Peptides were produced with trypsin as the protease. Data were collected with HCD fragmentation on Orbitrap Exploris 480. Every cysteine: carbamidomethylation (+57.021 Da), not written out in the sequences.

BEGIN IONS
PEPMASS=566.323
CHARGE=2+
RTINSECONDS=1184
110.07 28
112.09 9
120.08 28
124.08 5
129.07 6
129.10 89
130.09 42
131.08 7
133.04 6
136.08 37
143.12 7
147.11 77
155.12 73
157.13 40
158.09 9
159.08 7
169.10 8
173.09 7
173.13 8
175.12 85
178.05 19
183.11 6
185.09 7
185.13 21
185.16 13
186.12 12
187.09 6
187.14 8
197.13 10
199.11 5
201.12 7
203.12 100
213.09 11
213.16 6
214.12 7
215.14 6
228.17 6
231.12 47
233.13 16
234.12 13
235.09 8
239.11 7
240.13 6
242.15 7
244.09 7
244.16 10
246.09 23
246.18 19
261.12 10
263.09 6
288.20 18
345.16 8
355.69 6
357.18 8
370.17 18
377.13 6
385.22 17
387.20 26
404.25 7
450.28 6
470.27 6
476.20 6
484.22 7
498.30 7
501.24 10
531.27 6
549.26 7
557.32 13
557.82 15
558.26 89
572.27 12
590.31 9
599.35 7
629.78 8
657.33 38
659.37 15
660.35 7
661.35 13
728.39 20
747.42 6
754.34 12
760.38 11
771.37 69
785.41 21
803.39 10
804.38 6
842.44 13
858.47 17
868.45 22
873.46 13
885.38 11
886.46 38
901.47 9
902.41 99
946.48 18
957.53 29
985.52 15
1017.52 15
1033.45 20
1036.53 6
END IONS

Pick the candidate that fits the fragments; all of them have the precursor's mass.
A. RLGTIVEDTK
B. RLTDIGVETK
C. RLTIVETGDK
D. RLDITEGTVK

D fits best. Looking at matched b and y ions, we get 2 for A, 3 for B, 2 for C and 11 for D.

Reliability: almost certain
Fragment assignments:
m/z 112.09: imm. R-17
m/z 129.10: y1-18
m/z 130.09: y1-17
m/z 147.11: y1
m/z 228.17: y2-18
m/z 246.18: y2
m/z 355.69: b6-18^2
m/z 385.22: b3
m/z 404.25: y4
m/z 498.30: b4
m/z 557.32: prec-18^2
m/z 557.82: prec-18^2 M+1
m/z 599.35: b5
m/z 728.39: b6
m/z 747.42: y7
m/z 785.41: b7
m/z 858.47: a8
m/z 868.45: b8-18
m/z 886.46: b8
m/z 957.53: a9
m/z 985.52: b9
Apparently also in the isolation window: VMMNVGNPDR, 2+, precursor 566.76. Ions: y1 175.12, b2 231.12, y3 387.20, y4 501.24, y5 558.26, y6 657.33, y7 771.37, y8 902.41, y9 1033.45